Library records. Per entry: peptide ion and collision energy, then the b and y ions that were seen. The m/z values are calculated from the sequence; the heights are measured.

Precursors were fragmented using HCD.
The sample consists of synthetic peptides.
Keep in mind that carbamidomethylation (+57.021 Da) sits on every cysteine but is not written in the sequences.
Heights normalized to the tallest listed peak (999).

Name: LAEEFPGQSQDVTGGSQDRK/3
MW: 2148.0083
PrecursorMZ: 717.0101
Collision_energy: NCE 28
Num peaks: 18
185.128 130 b2
303.214 40 y2
314.171 60 b3
443.214 70 b4
590.282 50 b5
639.308 30 y12++
703.337 20 y13++
731.848 60 y14++
747.374 40 y7
780.374 999 y15++
848.422 60 y8
853.908 260 y16++
918.430 100 y17++
947.490 20 y9
982.951 160 y18++
1018.469 70 y19++
1062.517 10 y10
1277.608 10 y12

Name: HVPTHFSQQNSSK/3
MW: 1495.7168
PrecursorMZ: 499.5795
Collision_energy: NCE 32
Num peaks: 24
147.113 120 y1
234.145 130 y2
237.135 999 b2
286.651 410 b5++
321.177 90 y3
360.185 90 b6++
403.701 60 b7++
435.235 230 b4
463.222 30 y8++
467.730 40 b8++
531.752 480 y9++
563.278 100 y5
572.294 180 b5
582.276 140 y10++
588.781 50 b10++
630.802 629 y11++
632.297 20 b11++
680.336 130 y12++
691.337 100 y6
719.362 20 b6
778.369 519 y7
925.437 360 y8
1062.512 50 b9
1163.544 30 y10

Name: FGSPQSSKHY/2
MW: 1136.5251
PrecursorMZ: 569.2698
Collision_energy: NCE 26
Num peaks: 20
182.081 50 y1
205.097 170 b2
292.129 210 b3
319.140 140 y2
423.709 999 y7++
447.235 20 y3
467.225 480 y8++
478.733 230 b9++
495.736 210 y9++
517.241 40 b5
534.267 40 y4
604.273 10 b6
621.299 130 y5
691.305 10 b7
749.358 40 y6
819.400 50 b8
846.410 390 y7
933.442 60 y8
956.458 20 b9
990.464 60 y9

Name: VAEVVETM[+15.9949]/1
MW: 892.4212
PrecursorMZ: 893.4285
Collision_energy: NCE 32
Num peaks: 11
166.053 280 y1
171.113 250 b2
267.101 509 y2
300.155 999 b3
396.144 80 y3
399.224 769 b4
495.212 90 y4
498.292 120 b5
594.280 20 y5
627.335 40 b6
728.383 20 b7

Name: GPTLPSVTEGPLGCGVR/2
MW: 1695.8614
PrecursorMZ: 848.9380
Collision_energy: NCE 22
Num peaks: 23
175.119 30 y1
256.129 180 b3
331.209 30 y3
369.213 420 b4
466.266 40 b5
548.261 60 y5
553.298 30 b6
652.366 170 b7
664.835 759 y13++
721.377 160 y14++
753.414 50 b8
758.398 90 y7
771.901 30 y15++
815.419 220 y8
820.427 10 y16++
882.457 110 b9
939.478 40 b10
944.462 100 y9
1045.510 290 y10
1144.578 40 y11
1149.615 40 b12
1231.610 60 y12
1328.663 999 y13